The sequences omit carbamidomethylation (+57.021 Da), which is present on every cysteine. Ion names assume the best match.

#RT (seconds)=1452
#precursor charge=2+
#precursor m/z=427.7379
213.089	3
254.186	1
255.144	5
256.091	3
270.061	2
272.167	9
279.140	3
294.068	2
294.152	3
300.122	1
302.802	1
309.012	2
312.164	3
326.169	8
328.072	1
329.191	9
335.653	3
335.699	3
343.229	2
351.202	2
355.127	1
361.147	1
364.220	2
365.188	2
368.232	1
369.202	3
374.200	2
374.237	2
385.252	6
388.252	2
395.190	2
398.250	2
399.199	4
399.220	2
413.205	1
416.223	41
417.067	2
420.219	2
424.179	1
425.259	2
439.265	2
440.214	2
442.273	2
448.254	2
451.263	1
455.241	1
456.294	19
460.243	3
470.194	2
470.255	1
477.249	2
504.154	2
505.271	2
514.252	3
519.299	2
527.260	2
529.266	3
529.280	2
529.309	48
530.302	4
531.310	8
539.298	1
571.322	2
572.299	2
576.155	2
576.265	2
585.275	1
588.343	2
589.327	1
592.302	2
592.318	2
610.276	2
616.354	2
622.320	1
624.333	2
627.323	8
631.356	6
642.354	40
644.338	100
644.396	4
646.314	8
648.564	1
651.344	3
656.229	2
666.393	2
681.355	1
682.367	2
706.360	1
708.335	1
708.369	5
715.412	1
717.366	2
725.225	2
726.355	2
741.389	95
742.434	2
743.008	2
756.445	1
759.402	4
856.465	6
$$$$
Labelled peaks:
272.17  y2+ +PR
329.19  y3+ +G
416.22  y4+ +S
529.31  y5+ +L
644.34  y6+ +D
741.39  y7+ +P
326.17  b3+ +IPD
255.14  y2-NH3+
312.16  y3-NH3+
399.20  y4-NH3+
Proposed peptides:
#1 IPDLSGPR | near certain
Molecular formula: C37H63N11O12
Monoisotopic mass: 853.4658 Da
Intensity explained: 55%
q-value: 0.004
Source protein: Vegetatible incompatibility protein HET-E-1 (CCNA_00326, A0A0H3C517)
Taxon: Caulobacter vibrioides
Observed mass: 853.461 Da
Stretches of unproven order: P7-R8

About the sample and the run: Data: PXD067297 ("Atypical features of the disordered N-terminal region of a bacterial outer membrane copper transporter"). The sample under study is from Caulobacter vibrioides NA1000. Experimental condition: strain: NA1000; medium: PYE. The digest was prepared with trypsin. Measured on timsTOF Pro.